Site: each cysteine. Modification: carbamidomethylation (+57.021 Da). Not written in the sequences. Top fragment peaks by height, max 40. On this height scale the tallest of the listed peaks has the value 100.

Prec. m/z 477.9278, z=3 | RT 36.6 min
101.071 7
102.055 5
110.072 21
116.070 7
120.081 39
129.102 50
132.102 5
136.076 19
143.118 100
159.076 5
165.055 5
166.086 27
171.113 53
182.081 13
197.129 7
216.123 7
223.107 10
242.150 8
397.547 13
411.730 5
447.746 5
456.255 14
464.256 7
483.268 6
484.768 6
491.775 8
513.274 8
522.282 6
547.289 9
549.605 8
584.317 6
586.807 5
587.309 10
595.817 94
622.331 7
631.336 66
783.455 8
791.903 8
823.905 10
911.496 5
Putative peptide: GLAPSRAATKQAGGF, 0.90
Modified residues: none; Monoisotopic mass: 1430.7630 Da; Error: -1.0 ppm; Intensity explained: 66%; Backbone bonds with an ion: 5 of 14; Observed mass: 1430.762 Da
Annotation: 101.07 = immonium Q, 120.08 = immonium F, 143.12 = a2, 166.09 = y1, 171.11 = b2, 223.11 = y2, 242.15 = b3, 397.55 = y12 3+, 483.27 = int PSRAA, 547.29 = y11 2+, 584.32 = int PSRAAT, 586.81 = y12-H2O 2+, 587.31 = y12-NH3 2+, 595.82 = y12 2+, 622.33 = y13-H2O 2+, 631.34 = y13 2+

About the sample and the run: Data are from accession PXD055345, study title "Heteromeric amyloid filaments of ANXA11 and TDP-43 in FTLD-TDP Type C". The origin of the sample is Homo sapiens. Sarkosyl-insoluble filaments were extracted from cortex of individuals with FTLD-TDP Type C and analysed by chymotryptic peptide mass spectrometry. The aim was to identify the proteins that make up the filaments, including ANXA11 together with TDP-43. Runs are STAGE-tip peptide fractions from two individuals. Recorded for this sample: material: prefrontal cortex, sarkosyl-insoluble filament extract; clinical group: FTLD-TDP type C; extract: sarkosyl-insoluble, chymotrypsin digest; fraction: 4. Digestion enzyme: chymotrypsin. Acquisition details: instrument Q Exactive Plus, fragmentation HCD.